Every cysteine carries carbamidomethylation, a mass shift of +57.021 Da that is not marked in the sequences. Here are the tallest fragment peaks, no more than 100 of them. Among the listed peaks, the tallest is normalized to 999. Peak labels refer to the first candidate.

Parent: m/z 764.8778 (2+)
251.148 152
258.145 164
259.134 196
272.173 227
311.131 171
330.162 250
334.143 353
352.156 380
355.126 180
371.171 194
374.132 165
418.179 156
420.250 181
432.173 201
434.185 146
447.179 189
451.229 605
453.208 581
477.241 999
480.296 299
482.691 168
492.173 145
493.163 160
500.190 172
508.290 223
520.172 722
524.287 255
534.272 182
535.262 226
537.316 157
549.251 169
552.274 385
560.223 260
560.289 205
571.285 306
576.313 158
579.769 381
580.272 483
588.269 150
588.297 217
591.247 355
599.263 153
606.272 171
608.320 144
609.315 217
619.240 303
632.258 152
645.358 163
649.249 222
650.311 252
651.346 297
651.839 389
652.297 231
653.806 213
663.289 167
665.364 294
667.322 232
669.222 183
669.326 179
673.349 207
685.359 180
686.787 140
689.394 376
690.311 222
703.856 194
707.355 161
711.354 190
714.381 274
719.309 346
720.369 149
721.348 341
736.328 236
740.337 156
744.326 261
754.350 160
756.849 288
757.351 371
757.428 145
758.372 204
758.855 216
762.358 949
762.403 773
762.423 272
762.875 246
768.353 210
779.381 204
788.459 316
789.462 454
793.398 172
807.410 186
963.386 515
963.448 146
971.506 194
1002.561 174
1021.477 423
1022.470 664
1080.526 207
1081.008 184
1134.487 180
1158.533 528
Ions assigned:
y11 1158.533
y11^2+i 580.272
y10 1021.477
y11^2 579.769
a5 480.296
y2 272.173
b5 508.290
b9 807.410
b3 258.145
Rank 1: SGLLHGGNASSEFPR
Confidence: probable, 90%
Elemental formula: C65H101N21O22
Monoisotopic mass: 1527.7430 Da
Precursor mass error: -1.3 ppm
Share of listed intensity explained: 11%
Cleavages seen: 5 of 14
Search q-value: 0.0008
Precursor neutral mass: 1527.741 Da

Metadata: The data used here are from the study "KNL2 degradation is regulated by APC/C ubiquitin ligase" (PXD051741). The biological source of the sample is Arabidopsis thaliana. Sample conditions: extract: IgG bead affinity purification, in-gel tryptic digest. Digestion was done with trypsin. Analysis was carried out on maXis.